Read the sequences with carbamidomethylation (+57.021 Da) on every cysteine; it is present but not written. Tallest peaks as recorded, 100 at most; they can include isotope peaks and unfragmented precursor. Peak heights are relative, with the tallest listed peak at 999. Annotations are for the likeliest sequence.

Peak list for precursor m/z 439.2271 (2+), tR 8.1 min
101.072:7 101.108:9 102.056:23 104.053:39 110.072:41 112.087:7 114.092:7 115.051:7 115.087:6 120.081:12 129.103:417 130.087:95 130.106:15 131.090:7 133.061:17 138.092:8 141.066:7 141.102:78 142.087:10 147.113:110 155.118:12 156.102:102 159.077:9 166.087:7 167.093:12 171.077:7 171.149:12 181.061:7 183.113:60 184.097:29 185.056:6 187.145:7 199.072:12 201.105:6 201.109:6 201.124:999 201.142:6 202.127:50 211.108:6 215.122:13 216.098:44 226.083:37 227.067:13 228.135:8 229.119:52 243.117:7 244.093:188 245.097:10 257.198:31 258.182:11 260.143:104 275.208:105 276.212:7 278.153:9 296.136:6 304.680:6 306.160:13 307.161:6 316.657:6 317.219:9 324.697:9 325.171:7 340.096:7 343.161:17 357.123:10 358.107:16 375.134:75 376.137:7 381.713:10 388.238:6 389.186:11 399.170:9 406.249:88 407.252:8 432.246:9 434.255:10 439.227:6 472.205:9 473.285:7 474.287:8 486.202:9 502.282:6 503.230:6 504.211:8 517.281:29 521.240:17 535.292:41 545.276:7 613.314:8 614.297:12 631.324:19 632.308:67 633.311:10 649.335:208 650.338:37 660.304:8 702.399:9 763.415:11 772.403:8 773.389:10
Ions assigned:
y1+ +K: 147.113
y2+ +K: 275.208
y3+ +M: 406.249
y4+ +E: 535.292
y5+ +N: 649.335
y5++: 325.171
y6++ +I: 381.713
b2+ +DI: 229.119
b3+ +N: 343.161
b4+ +E: 472.205
y1-H2O+: 129.103
y1-NH3+: 130.087
y2-H2O+: 257.198
y2-NH3+: 258.182
y3-H2O+: 388.238
y4-H2O+: 517.281
y5-H2O+: 631.324
y5-NH3+: 632.308
y5-NH3++: 316.657
b2-H2O+: 211.108
a2+: 201.124
prec++: 439.227
int NE-CO: 216.098
int NE-H2O: 226.083
int IN: 228.135
int NE: 244.093
int MK: 260.143
int NEM-H2O: 357.123
int NEM: 375.134
int EMK: 389.186
int NEMK: 503.230
imm K: 101.108
imm E: 102.056
imm M: 104.053
y1-H2O+ isotope: 130.106
y1-NH3+ isotope: 131.090
a2+ isotope: 202.127
int NE isotope: 245.097
y2+ isotope: 276.212
int NEM isotope: 376.137
y3+ isotope: 407.252
y5-NH3+ isotope: 633.311
y5+ isotope: 650.338
Suggested sequence: DINEMKK
Est. probability: 99%
Elemental formula: C36H64N10O13S
Theoretical neutral mass: 876.4375 Da
Error: +2.4 ppm
Explained intensity: 80%
Cleavages seen: 6 of 6
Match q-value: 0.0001
Source protein: Solute carrier family 2, facilitated glucose transporter member 2 (Slc2a2, P14246)
Protein positions: 271-277
Measured neutral mass: 876.440 Da
Order not fixed by the main ion series: none

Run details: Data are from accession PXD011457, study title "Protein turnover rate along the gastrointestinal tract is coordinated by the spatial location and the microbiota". The sample derives from Mus musculus. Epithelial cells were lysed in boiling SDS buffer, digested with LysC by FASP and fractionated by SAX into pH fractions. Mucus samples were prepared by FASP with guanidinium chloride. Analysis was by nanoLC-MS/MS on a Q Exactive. Sample conditions: fraction: SAX fraction pH 11. Ion dissociation was performed by HCD.